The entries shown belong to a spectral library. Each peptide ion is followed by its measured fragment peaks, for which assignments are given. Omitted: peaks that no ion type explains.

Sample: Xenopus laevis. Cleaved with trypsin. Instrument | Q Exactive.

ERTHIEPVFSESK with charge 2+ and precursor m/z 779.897
120.080 / 62 Imm-F
129.102 / 267 y1-18
130.087 / 126 y1-17
147.113 / 286 y1
216.134 / 168 y2-18
234.145 / 980 y2
269.124 / 86 b2-17
286.150 / 62 b2
334.177 / 35 internal VFS
345.176 / 144 y3-18
363.186 / 122 y3
432.220 / 151 b7(2+)
450.219 / 445 y4
481.757 / 234 b8(2+)
524.258 / 112 b4
555.289 / 147 b9(2+)
560.267 / 33 internal PVFSE
589.800 / 216 b10-18(2+)
597.288 / 337 y5
598.805 / 94 b10(2+)
609.349 / 84 a5
637.342 / 230 b5
654.821 / 132 b11-17(2+)
663.329 / 150 b11(2+)
698.339 / 64 b12-17(2+)
706.851 / 129 b12(2+)
715.374 / 269 y12(2+)
738.387 / 62 a6
748.377 / 61 b6-18
766.383 / 814 b6
770.891 / 1000 parent-18(2+)
775.396 / 65 y7-18
793.407 / 553 y7
904.441 / 63 y8-18
922.450 / 170 y8
934.514 / 127 a8
962.505 / 309 b8
1035.540 / 34 y9
1081.580 / 83 a9
1109.570 / 333 b9
1172.600 / 34 y10
1178.590 / 83 b10-18
1196.610 / 105 b10
1273.630 / 75 y11
1297.650 / 96 a11
1325.650 / 449 b11
Confidence: secure

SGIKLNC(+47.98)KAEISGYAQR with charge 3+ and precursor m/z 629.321
136.076 / 63 Imm-Y
145.060 / 39 b2
173.129 / 99 internal IS-28
175.119 / 125 y1
201.123 / 99 internal IS
258.146 / 48 b3
280.097 / 54 internal C(+47.98)K
374.214 / 122 y3
386.241 / 48 b4
438.224 / 41 b8-17(2+)
446.733 / 84 b8(2+)
482.250 / 116 b9(2+)
499.326 / 104 b5
507.223 / 63 internal KLNC(+47.98)
537.276 / 106 y4
546.771 / 132 b10(2+)
594.300 / 413 y5
613.367 / 79 b6
681.331 / 1000 y6
764.364 / 43 b7
794.417 / 306 y7
814.905 / 34 y14(2+)
892.457 / 63 b8
905.447 / 34 y8-18
923.457 / 121 y8
963.491 / 76 b9
1092.540 / 159 b10
Confidence: probable

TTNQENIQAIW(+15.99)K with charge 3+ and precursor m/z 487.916
101.071 / 129 Imm-Q
102.056 / 221 Imm-E
129.102 / 1000 y1-18
130.087 / 233 y1-17
147.113 / 245 y1
203.103 / 130 b2
331.177 / 626 y2-18
349.187 / 296 y2
445.203 / 199 b4
462.271 / 150 y3
574.247 / 164 b5
644.342 / 300 y5-17
661.369 / 289 y5
688.286 / 192 b6
Confidence: probable

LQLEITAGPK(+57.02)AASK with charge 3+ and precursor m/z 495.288
129.103 / 135 y1-18
130.087 / 64 y1-17
145.097 / 57 internal TA-28
147.113 / 108 y1
173.092 / 52 internal TA
187.144 / 61 internal IT-28
197.128 / 203 internal IT-18
215.139 / 572 internal IT
225.123 / 475 b2-17
234.144 / 127 y2
242.150 / 1000 b2
283.175 / 49 internal PK(+57.02)
305.182 / 72 y3
329.698 / 53 y6(2+)
356.219 / 92 internal LEI
358.208 / 194 y7(2+)
371.190 / 64 internal QLE
376.221 / 99 y4
393.727 / 169 y8(2+)
444.250 / 489 y9(2+)
500.793 / 445 y10(2+)
556.310 / 172 y11-18(2+)
561.336 / 53 y5
565.312 / 187 y11(2+)
621.856 / 319 y12(2+)
658.388 / 294 y6
677.374 / 182 y13-17(2+)
715.410 / 648 y7
786.446 / 566 y8
887.493 / 760 y9
1000.570 / 242 y10
Confidence: probable